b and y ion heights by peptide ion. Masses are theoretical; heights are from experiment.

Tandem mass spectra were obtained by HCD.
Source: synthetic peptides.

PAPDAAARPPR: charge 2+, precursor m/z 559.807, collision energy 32
169.097	12	b2
175.119	5	y1
334.204	1	y6^2+
369.224	14	y3
369.722	57	y7^2+
381.177	3	b4
424.225	1	b9^2+
427.236	1	y8^2+
452.214	1	b5
475.762	100	y9^2+
511.281	24	y10^2+
523.251	1	b6
525.326	1	y4
594.288	1	b7
596.363	2	y5
667.400	3	y6
738.437	5	y7
750.389	10	b8
847.442	1	b9
853.464	3	y8
944.495	1	b10
950.517	12	y9
1021.554	1	y10

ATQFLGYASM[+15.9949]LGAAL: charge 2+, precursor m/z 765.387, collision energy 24
132.102	33	y1
173.092	5	b2
203.139	100	y2
274.176	6	y3
301.151	30	b3
331.198	15	y4
444.282	23	y5
448.219	55	b4
561.303	57	b5
591.317	19	y6
678.349	27	y7
749.386	34	y8
781.388	60	b7
852.425	24	b8
912.450	13	y9
939.457	10	b9
969.471	40	y10
1082.555	13	y11
1086.492	18	b10
1199.577	10	b11
1229.623	12	y12
1256.598	16	b12
1327.635	24	b13
1398.672	9	b14

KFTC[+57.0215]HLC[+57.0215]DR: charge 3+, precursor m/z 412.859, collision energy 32
175.119	41	y1
276.171	2	b2
282.134	1	y4^2+
290.146	8	y2
337.658	3	b5^2+
350.663	53	y5^2+
430.679	45	y6^2+
450.177	77	y3
481.203	40	y7^2+
537.249	1	b4
554.737	44	y8^2+
563.261	100	y4
674.308	8	b5
700.320	64	y5
860.350	37	y6
961.398	9	y7